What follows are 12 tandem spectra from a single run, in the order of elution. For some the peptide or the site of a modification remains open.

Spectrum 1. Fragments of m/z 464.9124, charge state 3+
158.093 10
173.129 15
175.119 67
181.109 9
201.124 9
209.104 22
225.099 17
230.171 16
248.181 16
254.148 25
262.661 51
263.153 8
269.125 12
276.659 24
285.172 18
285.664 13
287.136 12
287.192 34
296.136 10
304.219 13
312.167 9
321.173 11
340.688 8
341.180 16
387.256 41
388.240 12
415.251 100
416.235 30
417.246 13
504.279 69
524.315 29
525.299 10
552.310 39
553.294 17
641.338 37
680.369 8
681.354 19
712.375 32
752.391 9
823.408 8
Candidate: (tmt)-GQHQ(deam)AHSLER
Assignment confidence: 95%
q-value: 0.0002
Neutral mass: 1391.715 Da
Ions assigned:
ion	m/z
y1-NH3	158.093
SL-CO internal	173.129
y1	175.119
AH-CO internal	181.109
SL internal	201.124
AH internal	209.104
HS internal	225.099
cleaved tag	230.171
b3^2	276.659
y2-NH3	287.136
b1	287.192
AHS internal	296.136
y5-H2O^2	312.167
y5^2	321.173
b4^2	341.180
a2	387.256
b2	415.251
y3	417.246
y4	504.279
a3	524.315
b3	552.310
y5	641.338
b4	681.354
y6	712.375
b5	752.391
y7-H2O	823.408

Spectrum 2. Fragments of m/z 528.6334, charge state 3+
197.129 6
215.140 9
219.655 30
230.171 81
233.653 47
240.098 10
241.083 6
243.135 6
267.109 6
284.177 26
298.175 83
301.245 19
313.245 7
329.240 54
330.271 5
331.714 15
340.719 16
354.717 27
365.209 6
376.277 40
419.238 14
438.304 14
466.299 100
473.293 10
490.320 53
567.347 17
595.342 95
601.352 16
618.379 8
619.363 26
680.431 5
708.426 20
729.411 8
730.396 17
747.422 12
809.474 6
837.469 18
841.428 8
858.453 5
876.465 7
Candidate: (tmt)-VHELEQQ(deam)NK(tmt)
Assignment confidence: 80%
Other contenders: (tmt)-VHELEQ(deam)QNK(tmt) 20%
Same sequence; the site is what is uncertain.
Neutral mass: 1582.878 Da
Ions assigned (first sequence):
ion	m/z
EL-CO internal	215.140
cleaved tag	230.171
b2^2	233.653
EL internal	243.135
HE internal	267.109
b3^2	298.175
a1	301.245
b1	329.240
b4^2	354.717
y1	376.277
b5^2	419.238
a2	438.304
b2	466.299
y2-NH3	473.293
y2	490.320
a3	567.347
b3	595.342
y3-H2O	601.352
y3	619.363
a4	680.431
b4	708.426
y4-H2O	729.411
y4-NH3	730.396
y4	747.422
a5	809.474
b5	837.469
y5-H2O	858.453
y5	876.465

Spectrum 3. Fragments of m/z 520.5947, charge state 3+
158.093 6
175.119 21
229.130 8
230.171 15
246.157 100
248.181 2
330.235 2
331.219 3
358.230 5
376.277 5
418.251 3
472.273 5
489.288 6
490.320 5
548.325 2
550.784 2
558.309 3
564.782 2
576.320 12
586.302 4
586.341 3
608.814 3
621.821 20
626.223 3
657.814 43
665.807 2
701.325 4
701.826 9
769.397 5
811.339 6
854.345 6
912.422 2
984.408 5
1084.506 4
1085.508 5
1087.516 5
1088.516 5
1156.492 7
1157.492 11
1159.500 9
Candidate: (tmt)-TSASIGSLC(cam)ADAR with a sodium ion in place of a proton (+21.982 Da) (unlocalised)
Assignment confidence: 90%
Neutral mass: 1558.762 Da
Ions assigned:
ion	m/z
y1-NH3	158.093
y1	175.119
y2-NH3	229.130
cleaved tag	230.171
y2	246.157
b1	331.219
b2	418.251
b3	489.288
a4	548.325
b4-H2O	558.309
b4	576.320
y8-NH3	854.345

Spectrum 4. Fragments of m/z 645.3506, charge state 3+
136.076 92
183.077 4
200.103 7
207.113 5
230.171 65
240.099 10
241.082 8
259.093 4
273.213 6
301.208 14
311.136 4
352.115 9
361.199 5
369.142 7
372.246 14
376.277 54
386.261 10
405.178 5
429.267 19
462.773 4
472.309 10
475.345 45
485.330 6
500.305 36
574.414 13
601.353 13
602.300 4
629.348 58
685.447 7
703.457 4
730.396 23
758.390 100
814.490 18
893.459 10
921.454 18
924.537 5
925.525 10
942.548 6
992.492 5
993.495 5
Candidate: (tmt)-AAGAEEYAQQ(-nh3)EVVK(tmt)
Assignment confidence: 45%
Other contenders: (tmt)-AAGAEEYAQ(-nh3)QEVVK(tmt) 30%
Same sequence; the site is what is uncertain.
Neutral mass: 1933.030 Da
Ions assigned (first sequence):
ion	m/z
imm(Y)	136.076
AQ internal	200.103
cleaved tag	230.171
QQ(-nh3) internal	240.099
Q(-nh3)E internal	241.082
EE internal	259.093
a1	273.213
b1	301.208
AQQ(-nh3) internal	311.136
QQ(-nh3)E internal	369.142
b2	372.246
y1	376.277
b3	429.267
y6-H2O^2	462.773
a4	472.309
y2	475.345
b4	500.305
y3	574.414
a5	601.353
b5	629.348
y4-H2O	685.447
y4	703.457
a6	730.396
b6	758.390
y5	814.490
a7	893.459
b7	921.454
y6-H2O	924.537
y6-NH3	925.525
y6	942.548
b8	992.492
b8+i	993.495

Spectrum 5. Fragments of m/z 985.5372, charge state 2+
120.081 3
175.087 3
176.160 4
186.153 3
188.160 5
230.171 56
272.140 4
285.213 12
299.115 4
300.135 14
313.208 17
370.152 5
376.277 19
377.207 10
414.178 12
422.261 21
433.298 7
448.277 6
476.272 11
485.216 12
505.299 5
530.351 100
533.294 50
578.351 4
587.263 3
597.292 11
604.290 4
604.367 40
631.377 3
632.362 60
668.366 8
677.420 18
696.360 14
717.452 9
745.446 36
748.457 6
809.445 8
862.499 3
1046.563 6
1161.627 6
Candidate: (tmt)-M(ox)YGVLPW(ox)NAFPGK(tmt)
Assignment confidence: 45%
Other contenders: (tmt)-M(ox)YGVLP(ox)WNAFPGK(tmt) 30%
Same sequence; the site is what is uncertain.
Neutral mass: 1969.060 Da
Ions assigned (first sequence):
ion	m/z
imm(F)	120.081
cleaved tag	230.171
y1	376.277
b1	377.207
PW(ox)N internal	414.178
y2	433.298
b2-CH4SO	476.272
PW(ox)NA internal	485.216
y3	530.351
b3-CH4SO	533.294
b3	597.292
b4-CH4SO	632.362
a4	668.366
y4	677.420
b4	696.360
b5-CH4SO	745.446
y5	748.457
b5	809.445
y6	862.499
y8	1161.627

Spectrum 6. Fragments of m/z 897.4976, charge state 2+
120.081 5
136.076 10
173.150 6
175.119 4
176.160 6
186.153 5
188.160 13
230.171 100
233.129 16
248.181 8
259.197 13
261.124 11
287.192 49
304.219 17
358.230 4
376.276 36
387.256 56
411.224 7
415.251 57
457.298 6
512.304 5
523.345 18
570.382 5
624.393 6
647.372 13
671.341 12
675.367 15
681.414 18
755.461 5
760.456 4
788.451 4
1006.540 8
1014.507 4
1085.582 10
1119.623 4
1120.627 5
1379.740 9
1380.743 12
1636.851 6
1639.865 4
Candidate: (tmt)-GQPYID(-h2o)EVGTFK(tmt)
Assignment confidence: 65%
Other contenders: (tmt)-GQPYIDE(-h2o)VGTFK(tmt) 25%
Same sequence; the site is what is uncertain.
Neutral mass: 1792.981 Da
Ions assigned (first sequence):
ion	m/z
imm(F)	120.081
imm(Y)	136.076
cleaved tag	230.171
PY-CO internal	233.129
a1	259.197
PY internal	261.124
b1	287.192
y1	376.276
a2	387.256
b2	415.251
b3	512.304
y2	523.345
y3	624.393
a4	647.372
b4	675.367
y4	681.414
a5	760.456
b5	788.451
y7	1006.540
b7	1014.507
y8	1119.623
y8+i	1120.627
y10	1379.740
y10+i	1380.743

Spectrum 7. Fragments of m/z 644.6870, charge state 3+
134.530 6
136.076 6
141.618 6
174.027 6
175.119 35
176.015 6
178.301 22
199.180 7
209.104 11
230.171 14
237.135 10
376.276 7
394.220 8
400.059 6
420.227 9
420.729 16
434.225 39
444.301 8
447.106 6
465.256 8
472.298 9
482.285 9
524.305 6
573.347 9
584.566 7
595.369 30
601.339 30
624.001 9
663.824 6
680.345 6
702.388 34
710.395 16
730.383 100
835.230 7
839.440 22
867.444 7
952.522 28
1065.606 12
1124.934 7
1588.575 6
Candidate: (tmt)-LEQ(deam)EHLLEDIAHVR
Assignment confidence: 99%
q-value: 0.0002
Neutral mass: 1931.039 Da
Ions assigned:
ion	m/z
y1	175.119
AH internal	209.104
cleaved tag	230.171
HV internal	237.135
y3-NH3	394.220
y7^2	420.227
b5^2	434.225
a2	444.301
y4-NH3	465.256
b2	472.298
y4	482.285
y9-H2O^2	524.305
a3	573.347
y5	595.369
b3	601.339
a4	702.388
y6	710.395
b4	730.383
y7	839.440
b5	867.444
y8	952.522
y9	1065.606

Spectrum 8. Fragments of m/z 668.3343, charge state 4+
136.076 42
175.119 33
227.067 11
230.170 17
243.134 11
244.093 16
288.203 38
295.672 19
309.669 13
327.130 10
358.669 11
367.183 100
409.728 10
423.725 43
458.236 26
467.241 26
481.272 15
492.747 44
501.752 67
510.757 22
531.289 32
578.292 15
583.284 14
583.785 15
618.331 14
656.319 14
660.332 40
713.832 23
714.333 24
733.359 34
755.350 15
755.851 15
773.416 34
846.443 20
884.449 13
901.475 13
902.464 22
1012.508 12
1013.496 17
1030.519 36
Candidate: (tmt)-HNHDLSSYQDTIQ(deam)QLENELR
Assignment confidence: 60%
Other contenders: (tmt)-HNHDLSSYQDTIQQ(deam)LENELR 25%; (tmt)-HNHDLSSYQDTIQQLENELR via the M+1 peak 10%
Neutral mass: 2669.308 Da
Ions assigned (first sequence):
ion	m/z
imm(Y)	136.076
y1	175.119
cleaved tag	230.170
IQ(deam) internal	243.134
QD internal	244.093
y2	288.203
b3^2	309.669
b4-NH3^2	358.669
b4^2	367.183
b5^2	423.725
b6-H2O^2	458.236
b6^2	467.241
b2	481.272
b7-H2O^2	501.752
b7^2	510.757
y4	531.289
b8-H2O^2	583.284
b8-H2O^2+i	583.785
b3	618.331
b9^2	656.319
y5	660.332
b10^2	713.832
b10^2+i	714.333
b4	733.359
b11-H2O^2	755.350
b11-H2O^2+i	755.851
y6	773.416
b5	846.443
y7-NH3	884.449
y7	901.475
y8-H2O	1012.508
y8-NH3	1013.496
y8	1030.519

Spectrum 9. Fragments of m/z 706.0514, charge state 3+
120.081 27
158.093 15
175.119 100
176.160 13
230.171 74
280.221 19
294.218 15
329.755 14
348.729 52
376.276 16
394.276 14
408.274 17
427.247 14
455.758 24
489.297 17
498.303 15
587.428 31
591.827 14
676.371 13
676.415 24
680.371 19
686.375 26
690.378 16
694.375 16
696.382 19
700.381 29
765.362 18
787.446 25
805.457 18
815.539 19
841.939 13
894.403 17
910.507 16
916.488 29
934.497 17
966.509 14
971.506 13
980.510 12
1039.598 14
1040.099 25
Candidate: (tmt)-K(tmt)VESLEEEIQFLR and a calcium ion in place of two protons (+37.947 Da), position not fixed by the fragments
Assignment confidence: 90%
Neutral mass: 2115.132 Da
Ions assigned:
ion	m/z
imm(F)	120.081
y1-NH3	158.093
y1	175.119
cleaved tag	230.171
b1^2	294.218
b3^2	408.274
b1	587.428
b6^2	591.827
y5	676.415
precursor-NH3^3	700.381
y12^2	765.362
y6-H2O	787.446
y6	805.457
b3	815.539
y7-H2O	916.488
y7	934.497

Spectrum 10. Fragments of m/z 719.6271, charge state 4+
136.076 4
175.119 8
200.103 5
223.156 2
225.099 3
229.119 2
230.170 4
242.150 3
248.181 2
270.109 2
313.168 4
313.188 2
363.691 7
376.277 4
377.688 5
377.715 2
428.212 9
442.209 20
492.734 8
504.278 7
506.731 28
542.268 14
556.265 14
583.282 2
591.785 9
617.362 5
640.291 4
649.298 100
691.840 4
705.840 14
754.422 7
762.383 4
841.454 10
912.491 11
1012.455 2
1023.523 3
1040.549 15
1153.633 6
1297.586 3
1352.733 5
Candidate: (tmt)-SNH(cam)EEEVADLLAQIQASHITVER
Assignment confidence: 70%
Neutral mass: 2874.479 Da
Ions assigned:
ion	m/z
y1	175.119
AQ internal	200.103
SH internal	225.099
EV internal	229.119
cleaved tag	230.170
QI internal	242.150
b3^2	313.168
LAQ internal	313.188
b4^2	377.688
y6^2	377.715
b5^2	442.209
y4	504.278
b6^2	506.731
b7^2	556.265
b8^2	591.785
y5	617.362
b9-H2O^2	640.291
b9^2	649.298
b10^2	705.840
y6	754.422
b11^2	762.383
y7	841.454
y8	912.491
b6	1012.455
y9-NH3	1023.523
y9	1040.549
y10	1153.633
b9	1297.586
y12	1352.733

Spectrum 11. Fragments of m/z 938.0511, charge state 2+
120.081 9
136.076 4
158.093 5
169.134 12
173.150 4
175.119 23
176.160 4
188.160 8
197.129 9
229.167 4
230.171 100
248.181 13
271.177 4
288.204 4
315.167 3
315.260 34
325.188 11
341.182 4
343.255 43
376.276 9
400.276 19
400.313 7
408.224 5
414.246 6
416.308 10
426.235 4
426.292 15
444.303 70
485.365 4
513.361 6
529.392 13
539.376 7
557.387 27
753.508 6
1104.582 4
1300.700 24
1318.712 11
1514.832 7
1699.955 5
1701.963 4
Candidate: not identified
Neutral mass: 1874.088 Da

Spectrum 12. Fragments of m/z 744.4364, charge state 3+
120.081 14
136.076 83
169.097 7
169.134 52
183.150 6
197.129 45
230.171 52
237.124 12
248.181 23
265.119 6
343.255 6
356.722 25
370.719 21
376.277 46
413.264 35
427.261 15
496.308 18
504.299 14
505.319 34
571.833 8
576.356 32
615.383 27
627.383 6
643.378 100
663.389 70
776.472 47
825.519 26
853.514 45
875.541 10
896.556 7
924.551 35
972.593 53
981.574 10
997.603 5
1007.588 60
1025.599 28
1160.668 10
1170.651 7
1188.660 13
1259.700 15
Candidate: (tmt)-IH(ox)FPLATYAPVISAEK(tmt)
Assignment confidence: 75%
Neutral mass: 2230.287 Da
Ions assigned:
ion	m/z
imm(F)	120.081
imm(Y)	136.076
AP internal	169.097
PV-CO internal	169.134
PV internal	197.129
cleaved tag	230.171
TY-CO internal	237.124
TY internal	265.119
b1	343.255
b4^2	370.719
y1	376.277
b5^2	427.261
b2	496.308
b7-H2O^2	504.299
y2	505.319
y3	576.356
a3	615.383
b3	643.378
y4	663.389
y5	776.472
a5	825.519
b5	853.514
y6	875.541
a6	896.556
b6	924.551
y7	972.593
a7	997.603
b7-H2O	1007.588
b7	1025.599
a8	1160.668
b8-H2O	1170.651
b8	1188.660
b9	1259.700

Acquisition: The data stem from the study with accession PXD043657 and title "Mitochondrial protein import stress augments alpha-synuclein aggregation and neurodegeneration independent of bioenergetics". The sample under study is from Mus musculus. Sample details: material: spinal cord, Triton X-100 insoluble fraction; extract: 0.5% Triton X-100 insoluble fraction. The protease used was trypsin. Measured on Orbitrap Fusion Lumos.